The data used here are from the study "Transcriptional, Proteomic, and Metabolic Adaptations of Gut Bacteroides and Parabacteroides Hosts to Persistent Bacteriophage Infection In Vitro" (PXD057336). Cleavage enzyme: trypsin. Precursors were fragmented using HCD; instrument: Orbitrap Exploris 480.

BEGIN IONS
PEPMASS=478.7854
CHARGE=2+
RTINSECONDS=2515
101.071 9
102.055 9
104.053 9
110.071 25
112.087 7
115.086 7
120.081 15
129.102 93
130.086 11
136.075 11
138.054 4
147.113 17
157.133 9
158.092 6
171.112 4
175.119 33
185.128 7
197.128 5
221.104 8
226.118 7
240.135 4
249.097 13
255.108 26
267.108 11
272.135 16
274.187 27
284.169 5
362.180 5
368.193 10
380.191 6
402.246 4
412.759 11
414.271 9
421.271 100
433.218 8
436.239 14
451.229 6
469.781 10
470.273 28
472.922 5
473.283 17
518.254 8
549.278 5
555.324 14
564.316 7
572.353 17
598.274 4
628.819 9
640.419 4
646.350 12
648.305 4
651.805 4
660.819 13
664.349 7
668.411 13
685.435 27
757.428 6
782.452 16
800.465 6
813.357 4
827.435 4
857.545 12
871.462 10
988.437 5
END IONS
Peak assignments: 112.087 is imm(R-17), 157.133 is internal AI-28, 158.092 is y1-17, 171.112 is internal VA, 175.119 is y1, 185.128 is internal AI, 255.108 is b2-17, 272.135 is b2, 368.193 is b3-17, 402.246 is y3, 412.759 is y7-17^2, 421.271 is y7^2, 469.781 is parent-18^2, 470.273 is parent-17^2, 473.283 is y4, 555.324 is b5, 572.353 is y5, 668.411 is b6, 685.435 is y6, 782.452 is b7
ID: DRLVAINR, 0.99
Mods: none
Monoisotopic mass: 955.5563 Da
Precursor neutral mass: 955.556 Da
Stretches of unproven order: none